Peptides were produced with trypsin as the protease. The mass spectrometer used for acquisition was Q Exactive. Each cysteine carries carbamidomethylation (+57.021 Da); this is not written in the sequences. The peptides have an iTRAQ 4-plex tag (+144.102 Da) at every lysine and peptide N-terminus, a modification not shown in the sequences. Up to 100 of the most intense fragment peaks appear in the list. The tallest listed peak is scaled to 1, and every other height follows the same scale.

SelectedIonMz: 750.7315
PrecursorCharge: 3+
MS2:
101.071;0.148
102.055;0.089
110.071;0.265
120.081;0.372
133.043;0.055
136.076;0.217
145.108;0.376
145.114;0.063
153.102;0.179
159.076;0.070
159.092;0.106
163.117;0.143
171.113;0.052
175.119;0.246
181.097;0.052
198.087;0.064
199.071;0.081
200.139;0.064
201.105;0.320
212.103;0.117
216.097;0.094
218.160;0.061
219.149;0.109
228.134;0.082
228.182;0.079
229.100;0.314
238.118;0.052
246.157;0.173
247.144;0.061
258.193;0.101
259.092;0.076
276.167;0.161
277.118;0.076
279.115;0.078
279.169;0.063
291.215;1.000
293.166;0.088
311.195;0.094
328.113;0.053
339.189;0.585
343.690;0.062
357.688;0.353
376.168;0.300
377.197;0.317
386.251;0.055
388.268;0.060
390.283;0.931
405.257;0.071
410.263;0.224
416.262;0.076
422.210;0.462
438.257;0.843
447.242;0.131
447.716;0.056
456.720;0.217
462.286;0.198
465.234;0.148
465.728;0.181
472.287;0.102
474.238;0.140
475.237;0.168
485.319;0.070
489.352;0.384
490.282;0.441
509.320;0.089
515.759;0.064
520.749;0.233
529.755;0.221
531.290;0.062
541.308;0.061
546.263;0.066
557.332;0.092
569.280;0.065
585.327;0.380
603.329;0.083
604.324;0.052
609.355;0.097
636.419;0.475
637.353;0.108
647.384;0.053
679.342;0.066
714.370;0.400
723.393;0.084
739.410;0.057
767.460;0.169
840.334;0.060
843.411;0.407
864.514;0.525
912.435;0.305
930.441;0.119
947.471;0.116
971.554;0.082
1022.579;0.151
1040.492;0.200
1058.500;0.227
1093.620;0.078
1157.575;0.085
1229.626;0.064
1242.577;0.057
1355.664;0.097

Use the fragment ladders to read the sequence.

Since the precursor at m/z 750.7315 has charge 3+, its neutral mass is 2249.173 Da.

y series | from C-terminus | start H2O + H+ (19.018):
y1 291.215: +272.197 = K(+144.10)
y2 390.283: +99.068 = V
y3 489.352: +99.069 = V
y4 636.419: +147.067 = F
y5 767.460: +131.041 = M
y6 864.514: +97.054 = P
y8 1022.579: +158.065 = a gap that fits A + S, or G + T (order open)
y9 1093.620: +71.041 = A
End of the y ladder to MH+: 1156.56 = residues not identified by this step

b ions, from the N-terminus, starting at a proton (1.007):
b2 339.189: +338.182 = a gap that fits G + H, after taking off the terminal +144.10 (order open)
b3 438.257: +99.068 = V
b4 585.327: +147.070 = F
b5 714.370: +129.043 = E
b6 843.411: +129.041 = E
b7 930.441: +87.030 = S
b8 1058.500: +128.059 = Q
b9 1157.575: +99.075 = V

From these steps alone: {338.182}VFEESQVA{158.065}PMFVVK.

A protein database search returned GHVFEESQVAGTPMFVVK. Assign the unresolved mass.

[iTRAQ4plex]-GH weighs 338.182, for the gap of 338.182.
GT weighs 158.069, for the gap of 158.065.
The peptide's calculated mass is 2249.176 Da.

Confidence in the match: 99%
Annotated peaks: 101.07 -> Imm-Q; 102.06 -> Imm-E; 110.07 -> Imm-H; 120.08 -> Imm-F; 145.11 -> intact tag; 159.08 -> int(GT); 171.11 -> int(VA); 198.09 -> int(SQ-H2O); 200.14 -> int(QV-CO); 201.11 -> int(PM-CO); 216.10 -> int(SQ); 219.15 -> int(VF-CO); 228.13 -> int(QV); 229.10 -> int(PM); 247.14 -> int(VF); 259.09 -> int(EE); 277.12 -> int(FE); 279.12 -> int(MF); 291.22 -> y1; 293.17 -> b4++; 311.20 -> a2; 339.19 -> b2; 357.69 -> b5++; 376.17 -> int(PMF); 390.28 -> y2; 410.26 -> a3; 422.21 -> b6++; 438.26 -> b3; 456.72 -> b7-H2O++; 465.73 -> b7++; 475.24 -> int(PMFV); 489.35 -> y3; 520.75 -> b8-H2O++; 529.76 -> b8++; 557.33 -> a4; 585.33 -> b4; 636.42 -> y4; 714.37 -> b5; 767.46 -> y5; 843.41 -> b6; 864.51 -> y6; 912.44 -> b7-H2O; 930.44 -> b7; 1022.58 -> y8; 1040.49 -> b8-H2O; 1058.50 -> b8; 1093.62 -> y9; 1157.58 -> b9